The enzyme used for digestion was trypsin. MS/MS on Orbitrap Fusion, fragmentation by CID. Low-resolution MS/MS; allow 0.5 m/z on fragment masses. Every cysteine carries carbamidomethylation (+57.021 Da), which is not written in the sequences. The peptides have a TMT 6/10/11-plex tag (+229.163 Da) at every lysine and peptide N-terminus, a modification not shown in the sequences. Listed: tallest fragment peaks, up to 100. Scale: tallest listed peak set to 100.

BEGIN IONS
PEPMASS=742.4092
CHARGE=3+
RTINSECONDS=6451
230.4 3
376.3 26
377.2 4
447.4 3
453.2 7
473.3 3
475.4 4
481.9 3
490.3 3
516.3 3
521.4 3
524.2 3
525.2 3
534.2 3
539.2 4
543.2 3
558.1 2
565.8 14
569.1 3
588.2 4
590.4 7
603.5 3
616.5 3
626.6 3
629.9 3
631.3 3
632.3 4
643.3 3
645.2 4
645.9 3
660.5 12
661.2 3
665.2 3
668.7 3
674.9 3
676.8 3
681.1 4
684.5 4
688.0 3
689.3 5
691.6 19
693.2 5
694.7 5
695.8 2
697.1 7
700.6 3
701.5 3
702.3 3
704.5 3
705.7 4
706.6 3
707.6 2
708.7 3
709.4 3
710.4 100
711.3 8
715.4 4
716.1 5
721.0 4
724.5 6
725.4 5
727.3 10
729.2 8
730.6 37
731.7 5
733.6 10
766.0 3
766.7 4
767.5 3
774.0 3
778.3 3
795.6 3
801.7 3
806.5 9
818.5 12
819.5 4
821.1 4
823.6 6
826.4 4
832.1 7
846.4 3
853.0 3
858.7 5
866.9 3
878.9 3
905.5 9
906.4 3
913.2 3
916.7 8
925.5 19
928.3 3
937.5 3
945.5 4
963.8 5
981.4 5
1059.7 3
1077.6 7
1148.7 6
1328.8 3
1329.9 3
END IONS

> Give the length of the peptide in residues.
17 residues.

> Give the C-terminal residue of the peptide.
Lysine, K.

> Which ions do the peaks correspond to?
376.3	y1 +K
475.4	y2 +V
590.4	y3 +D
691.6	y4 +T
1077.6	y8
710.4	y12++
806.5	b5
905.5	b6 +V
1148.7	b9 +GSV
660.5	b11++ +NG
818.5	b14++ +SQT
925.5	b16++ +DV
565.8	b9-H2O++
377.2	y1 iso1
906.4	b6 iso1

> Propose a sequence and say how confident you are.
{"SFTQIVGSVNGSQTDVK": "very high, 99%"}

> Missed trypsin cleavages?
Missed sites: 0.

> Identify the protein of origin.
Exocyst complex component Sec8 (PAPYR_999, A0ABQ8UZY6), residues 166 to 182.

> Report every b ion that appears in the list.
b5, b6, b9, b11, b14 and b16.